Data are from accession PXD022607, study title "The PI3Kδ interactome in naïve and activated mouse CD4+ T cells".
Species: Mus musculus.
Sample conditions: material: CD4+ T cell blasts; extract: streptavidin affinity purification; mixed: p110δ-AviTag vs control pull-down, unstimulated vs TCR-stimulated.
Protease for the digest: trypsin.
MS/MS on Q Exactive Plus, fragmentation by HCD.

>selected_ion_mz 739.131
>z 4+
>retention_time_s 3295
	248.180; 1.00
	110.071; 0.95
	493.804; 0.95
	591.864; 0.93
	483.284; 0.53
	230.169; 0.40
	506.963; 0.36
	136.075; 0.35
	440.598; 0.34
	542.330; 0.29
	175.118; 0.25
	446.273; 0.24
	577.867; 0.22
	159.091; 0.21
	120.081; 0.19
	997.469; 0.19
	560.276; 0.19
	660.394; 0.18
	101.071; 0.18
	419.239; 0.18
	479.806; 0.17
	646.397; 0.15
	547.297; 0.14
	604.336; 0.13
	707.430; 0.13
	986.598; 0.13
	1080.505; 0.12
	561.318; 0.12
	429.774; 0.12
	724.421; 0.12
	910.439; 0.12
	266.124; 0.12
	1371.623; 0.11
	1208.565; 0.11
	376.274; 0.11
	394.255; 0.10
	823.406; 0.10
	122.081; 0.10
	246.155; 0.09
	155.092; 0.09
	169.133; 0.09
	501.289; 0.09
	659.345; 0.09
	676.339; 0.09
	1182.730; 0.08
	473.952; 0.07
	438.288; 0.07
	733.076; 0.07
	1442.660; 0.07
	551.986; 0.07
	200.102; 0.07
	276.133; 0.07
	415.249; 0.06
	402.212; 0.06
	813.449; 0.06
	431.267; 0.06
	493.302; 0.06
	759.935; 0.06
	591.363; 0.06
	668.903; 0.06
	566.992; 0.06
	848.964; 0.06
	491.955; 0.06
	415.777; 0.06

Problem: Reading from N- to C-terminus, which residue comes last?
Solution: R, arginine.

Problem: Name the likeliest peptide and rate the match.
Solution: (+229.16)-K(+229.16)AEAQPVHQAYQM(+15.99)SSFEQPFR 99%

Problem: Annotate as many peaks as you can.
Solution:
101.071: imm(Q)
110.071: imm(H)
120.081: imm(F)
136.075: imm(Y)
175.118: y1+
200.102: internal-AQ
230.169: intact tag
266.124: internal-HQ
394.255: b3++
402.212: y3-NH3+
419.239: y3+
429.774: b4++
440.598: b8+++
483.284: b9+++
493.804: b5++
506.963: b10+++
542.330: b6++
547.297: y4+
561.318: b11+++
591.864: b7++
660.394: b8++
676.339: y5+
724.421: b9++
759.935: b10++
823.406: y6+
910.439: y7+
986.598: b5+
997.469: y8+
1080.505: y9-CH4SO+
1182.730: b7+
1208.565: y10-CH4SO+
1371.623: y11-CH4SO+
1442.660: y12-CH4SO+

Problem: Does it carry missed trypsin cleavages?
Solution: Count: 1. Location: after K1.

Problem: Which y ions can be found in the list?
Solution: y1, y3, y4, y5, y6, y7 and y8.